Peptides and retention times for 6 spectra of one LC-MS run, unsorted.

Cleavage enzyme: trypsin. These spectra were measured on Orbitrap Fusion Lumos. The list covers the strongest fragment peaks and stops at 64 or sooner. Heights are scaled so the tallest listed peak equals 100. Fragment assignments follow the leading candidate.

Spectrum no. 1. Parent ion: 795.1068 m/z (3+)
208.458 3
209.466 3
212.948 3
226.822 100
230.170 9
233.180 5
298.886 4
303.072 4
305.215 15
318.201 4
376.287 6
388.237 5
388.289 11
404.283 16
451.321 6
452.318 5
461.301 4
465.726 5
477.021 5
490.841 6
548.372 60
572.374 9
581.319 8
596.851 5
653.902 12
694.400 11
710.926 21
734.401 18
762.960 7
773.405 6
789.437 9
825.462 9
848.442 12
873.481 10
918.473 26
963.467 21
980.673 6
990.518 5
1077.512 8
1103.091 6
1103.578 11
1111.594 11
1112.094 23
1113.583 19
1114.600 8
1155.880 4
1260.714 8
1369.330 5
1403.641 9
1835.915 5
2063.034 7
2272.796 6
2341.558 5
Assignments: 451.321 y1 +K(+304.21) | 548.372 y2 +P | 980.673 y3 +K(+304.21) | 490.841 y3^2 | 572.374 y4^2 +Y | 653.902 y5^2 +Y | 710.926 y6^2 +N | 825.462 y8^2 +NN(+0.98) | 990.518 y11^2 +TND | 404.283 b1 +(+304.21)-V | 734.401 b4 +TND | 848.442 b5 +N | 963.467 b6 +N(+0.98) | 1077.512 b7 +N | 1403.641 b9 +YY | 918.473 b10^2 +K(+304.21) | 376.287 a1 | 789.437 prec-NH3^3 | 873.481 int. NYYK(+304.21) | 305.215 intact tag
Possible identities:
- (+304.21)-VTNDNN(+0.98)NYYK(+304.21)PK(+304.21) (98%)
RT: 49.8 min

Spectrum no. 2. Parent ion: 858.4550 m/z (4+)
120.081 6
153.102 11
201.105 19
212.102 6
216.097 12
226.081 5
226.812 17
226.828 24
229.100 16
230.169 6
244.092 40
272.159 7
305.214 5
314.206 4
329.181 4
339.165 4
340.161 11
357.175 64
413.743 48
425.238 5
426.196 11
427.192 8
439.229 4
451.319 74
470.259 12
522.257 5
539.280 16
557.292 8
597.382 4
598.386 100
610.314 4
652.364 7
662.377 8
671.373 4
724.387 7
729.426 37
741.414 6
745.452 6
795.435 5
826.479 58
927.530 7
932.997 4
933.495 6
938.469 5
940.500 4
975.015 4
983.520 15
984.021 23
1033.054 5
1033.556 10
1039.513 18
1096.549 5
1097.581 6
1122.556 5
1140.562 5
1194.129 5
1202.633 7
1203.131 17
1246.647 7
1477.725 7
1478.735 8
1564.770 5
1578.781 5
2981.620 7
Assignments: 451.319 y1 +K(+304.21) | 598.386 y2 +F | 729.426 y3 +M | 826.479 y4 +P | 413.743 y4^2 | 927.530 y5 +T | 932.997 y14^2 | 983.520 y15^2 +T | 1033.054 y16^2 +V | 1202.633 y19^2 +PNQ | 244.092 b2 +NE | 357.175 b3 +L | 470.259 b4 +L | 557.292 b5 +S | 741.414 b7 +LA | 940.500 b9 +AQ | 975.015 y15-NH3^2 | 226.081 b2-H2O | 339.165 b3-H2O | 539.280 b5-H2O | 652.364 b6-H2O | 724.387 b7-NH3 | 216.097 a2 | 329.181 a3 | 201.105 int. PM-CO | 212.102 int. PN | 229.100 int. PM | 272.159 int. SLA | 314.206 int. LLS | 340.161 int. PNQ | 427.192 int. QSPN | 439.229 int. PNQV | 120.081 F immonium | 305.214 intact tag | 933.495 y14^2 M+1 | 984.021 y15^2 M+1 | 1033.556 y16^2 M+1 | 1203.131 y19^2 M+1
Possible identities:
- NELLSLAAQSPNQVTGVRPNGLEDTPMFK(+304.21) (99%)
RT: 81.7 min

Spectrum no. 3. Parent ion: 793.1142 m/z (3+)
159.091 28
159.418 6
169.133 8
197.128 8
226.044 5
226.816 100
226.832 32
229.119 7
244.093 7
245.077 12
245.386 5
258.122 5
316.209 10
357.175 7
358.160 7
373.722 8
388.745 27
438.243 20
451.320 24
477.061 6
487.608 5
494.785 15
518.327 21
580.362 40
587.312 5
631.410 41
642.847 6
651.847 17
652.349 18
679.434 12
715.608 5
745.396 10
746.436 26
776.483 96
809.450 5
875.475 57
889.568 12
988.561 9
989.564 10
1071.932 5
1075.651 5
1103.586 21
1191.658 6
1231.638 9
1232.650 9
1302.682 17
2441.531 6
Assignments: 451.320 y1 +K(+304.21) | 580.362 y2 +E | 679.434 y3 +V | 776.483 y4 +P | 388.745 y4^2 | 889.568 y5 +L | 1075.651 y6 +W | 518.327 b2 +(+304.21)-NV | 631.410 b3 +L | 746.436 b4 +D | 875.475 b5 +E | 988.561 b6 +L | 1103.586 b7 +D | 1231.638 b8 +Q | 1302.682 b9 +A | 169.133 int. PV-CO | 197.128 int. PV | 229.119 int. LD | 244.093 int. DQ | 245.077 int. DE | 258.122 int. AW | 357.175 int. LDQ | 358.160 int. LDE | 159.091 W immonium | 989.564 b6 M+1 | 1232.650 b8 M+1
Possible identities:
- (+304.21)-NVLDELDQAWLPVEK(+304.21) (99%)
RT: 90.8 min

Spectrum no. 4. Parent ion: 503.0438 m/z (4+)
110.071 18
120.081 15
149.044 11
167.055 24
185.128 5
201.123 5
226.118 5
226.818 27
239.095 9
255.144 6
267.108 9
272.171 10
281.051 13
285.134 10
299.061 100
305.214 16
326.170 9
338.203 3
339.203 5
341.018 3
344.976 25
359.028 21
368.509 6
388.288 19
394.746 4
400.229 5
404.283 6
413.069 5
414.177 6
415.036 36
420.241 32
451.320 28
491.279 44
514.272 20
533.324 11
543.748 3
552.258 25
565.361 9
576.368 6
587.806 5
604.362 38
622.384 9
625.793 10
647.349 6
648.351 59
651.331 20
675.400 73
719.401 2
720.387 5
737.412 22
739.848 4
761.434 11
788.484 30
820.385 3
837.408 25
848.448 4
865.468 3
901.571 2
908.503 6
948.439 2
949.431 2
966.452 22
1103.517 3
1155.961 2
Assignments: 451.320 y1 +K(+304.21) | 565.361 y2 +N | 622.384 y3 +G | 737.412 y4 +N(+0.98) | 865.468 y5 +Q | 491.279 b2 +(+304.21)-AD | 604.362 b3 +I | 675.400 b4 +A | 788.484 b5 +I | 901.571 b6 +I | 719.401 y4-H2O | 720.387 y4-NH3 | 848.448 y5-NH3 | 576.368 a3 | 305.214 intact tag
Possible identities:
- (+304.21)-ADIAIIATAQN(+0.98)GNK(+304.21) (98%)
RT: 68.8 min

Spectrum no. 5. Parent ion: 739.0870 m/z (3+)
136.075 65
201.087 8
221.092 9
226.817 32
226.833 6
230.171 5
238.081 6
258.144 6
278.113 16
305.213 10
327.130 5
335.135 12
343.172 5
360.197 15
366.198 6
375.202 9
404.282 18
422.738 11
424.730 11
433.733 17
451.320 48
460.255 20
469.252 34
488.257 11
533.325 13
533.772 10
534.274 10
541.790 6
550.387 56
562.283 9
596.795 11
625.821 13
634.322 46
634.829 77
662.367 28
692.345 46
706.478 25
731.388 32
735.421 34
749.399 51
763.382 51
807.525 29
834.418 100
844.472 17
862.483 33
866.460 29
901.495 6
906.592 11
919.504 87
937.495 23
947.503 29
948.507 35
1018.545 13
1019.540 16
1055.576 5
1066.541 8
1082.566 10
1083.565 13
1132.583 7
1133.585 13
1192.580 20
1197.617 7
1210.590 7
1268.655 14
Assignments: 451.320 y1 +K(+304.21) | 550.387 y2 +V | 706.478 y4 +GV | 807.525 y5 +T | 906.592 y6 +V | 735.421 b4 | 866.460 b5 +M | 937.495 b6 +A | 1066.541 b7 +E | 1210.590 b9 +GS | 1192.580 b9-H2O | 258.144 int. VTG | 305.213 intact tag
Possible identities:
- (+304.21)-TLDTMAEGSVVTGVVK(+304.21) (99%)
RT: 75.3 min

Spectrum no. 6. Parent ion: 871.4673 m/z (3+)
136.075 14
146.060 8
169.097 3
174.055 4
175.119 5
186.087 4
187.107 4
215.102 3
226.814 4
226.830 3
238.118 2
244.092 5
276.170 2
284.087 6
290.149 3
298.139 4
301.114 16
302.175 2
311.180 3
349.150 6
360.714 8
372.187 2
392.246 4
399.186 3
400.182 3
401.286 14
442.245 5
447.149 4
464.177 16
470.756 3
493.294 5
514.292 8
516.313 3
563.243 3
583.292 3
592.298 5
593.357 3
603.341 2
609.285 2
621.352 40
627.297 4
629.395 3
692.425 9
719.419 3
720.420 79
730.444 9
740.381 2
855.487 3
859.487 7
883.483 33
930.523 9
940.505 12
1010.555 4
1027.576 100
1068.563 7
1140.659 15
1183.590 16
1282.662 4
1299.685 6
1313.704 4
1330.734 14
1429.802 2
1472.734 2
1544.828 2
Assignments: 175.119 y1 +R | 401.286 y3 +LI | 516.313 y4 +D | 629.395 y5 +L | 730.444 y6 +T | 859.487 y7 +E | 930.523 y8 +A | 1027.576 y9 +P | 514.292 y9^2 | 1140.659 y10 +L | 1330.734 y11 +W(+3.99) | 1429.802 y12 +V | 1544.828 y13 +D | 392.246 b1 +(+304.21)-S | 493.294 b2 +T | 621.352 b3 +Q | 720.420 b4 +V | 883.483 b5 +Y | 940.505 b6 +G | 1068.563 b7 +Q | 1183.590 b8 +D | 1282.662 b9 +V | 1472.734 b10 +W(+3.99) | 1010.555 y9-NH3 | 1313.704 y11-NH3 | 603.341 b3-H2O | 593.357 a3 | 692.425 a4 | 855.487 a5 | 169.097 int. PA | 186.087 int. GQ | 187.107 int. DV-CO | 215.102 int. DV | 244.092 int. QD | 290.149 int. VW(+3.99) | 298.139 int. PAE | 301.114 int. GQD | 349.150 int. YGQ | 399.186 int. PAET | 400.182 int. GQDV | 464.177 int. YGQD | 627.297 int. PAETLD | 136.075 Y immonium
Possible identities:
- (+304.21)-STQVYGQDVW(+3.99)LPAETLDLIR (90%)
RT: 90.5 min